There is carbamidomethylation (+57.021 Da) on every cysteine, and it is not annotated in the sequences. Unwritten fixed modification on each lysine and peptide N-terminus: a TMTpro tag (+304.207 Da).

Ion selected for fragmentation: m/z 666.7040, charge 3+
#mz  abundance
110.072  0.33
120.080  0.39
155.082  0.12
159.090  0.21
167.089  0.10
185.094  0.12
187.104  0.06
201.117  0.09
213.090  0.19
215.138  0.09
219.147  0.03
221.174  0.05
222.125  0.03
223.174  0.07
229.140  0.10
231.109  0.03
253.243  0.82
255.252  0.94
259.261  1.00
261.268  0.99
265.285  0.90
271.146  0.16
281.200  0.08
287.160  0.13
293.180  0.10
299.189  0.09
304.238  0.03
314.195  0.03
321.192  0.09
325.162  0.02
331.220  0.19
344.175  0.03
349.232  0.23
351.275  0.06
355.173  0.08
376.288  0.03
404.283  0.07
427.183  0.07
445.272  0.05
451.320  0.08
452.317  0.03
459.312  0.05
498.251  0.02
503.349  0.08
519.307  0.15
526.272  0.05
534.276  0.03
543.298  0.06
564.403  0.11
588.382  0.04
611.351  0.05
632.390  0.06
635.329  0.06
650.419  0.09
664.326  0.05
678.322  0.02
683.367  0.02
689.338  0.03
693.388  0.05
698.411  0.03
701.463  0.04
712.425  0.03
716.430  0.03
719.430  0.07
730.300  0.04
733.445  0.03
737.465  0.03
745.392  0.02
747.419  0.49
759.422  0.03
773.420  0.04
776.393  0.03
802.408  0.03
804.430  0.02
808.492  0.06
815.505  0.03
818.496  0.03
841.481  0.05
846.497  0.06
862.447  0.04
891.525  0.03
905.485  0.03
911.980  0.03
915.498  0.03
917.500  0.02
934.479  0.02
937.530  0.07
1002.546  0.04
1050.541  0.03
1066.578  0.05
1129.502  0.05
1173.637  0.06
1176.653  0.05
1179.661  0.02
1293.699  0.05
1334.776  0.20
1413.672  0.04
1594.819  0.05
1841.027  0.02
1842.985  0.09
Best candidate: VVFSAEELIYPDRR (90%)
Calculated mass: 1997.0907 Da
Precursor mass error: -0.2 ppm
Explained intensity: 12%
Backbone bonds with an ion: 9 of 13
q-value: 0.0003
Stretches of unproven order: S4-A5, I9-Y10, P11-D12
Fragment ions: 331.220 y2, 543.298 y4, 1594.819 y13, 404.283 b1, 503.349 b2, 650.419 b3, 808.492 b5, 937.530 b6, 1066.578 b7, 1179.661 b8, 314.195 y2-NH3, 526.272 y4-NH3, 689.338 y5-NH3, 802.408 y6-NH3, 915.498 y7-NH3, 719.430 b4-H2O, 376.288 a1, 120.080 immonium F
Another precursor seems to contribute: VDIDVPDVDVHGPDWHLK, 4+, precursor 666.86. Ions: 451.320 y1, 519.307 b2, 564.403 y2, 632.390 b3, 701.463 y3, 747.419 b4, 1293.699 y8

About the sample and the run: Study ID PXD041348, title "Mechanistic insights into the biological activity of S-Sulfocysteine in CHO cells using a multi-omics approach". Species: Cricetulus griseus. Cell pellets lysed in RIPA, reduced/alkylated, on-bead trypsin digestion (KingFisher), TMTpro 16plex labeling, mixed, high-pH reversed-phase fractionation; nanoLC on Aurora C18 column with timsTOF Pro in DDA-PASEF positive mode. Cleaved with trypsin. Instrument used: timsTOF Pro.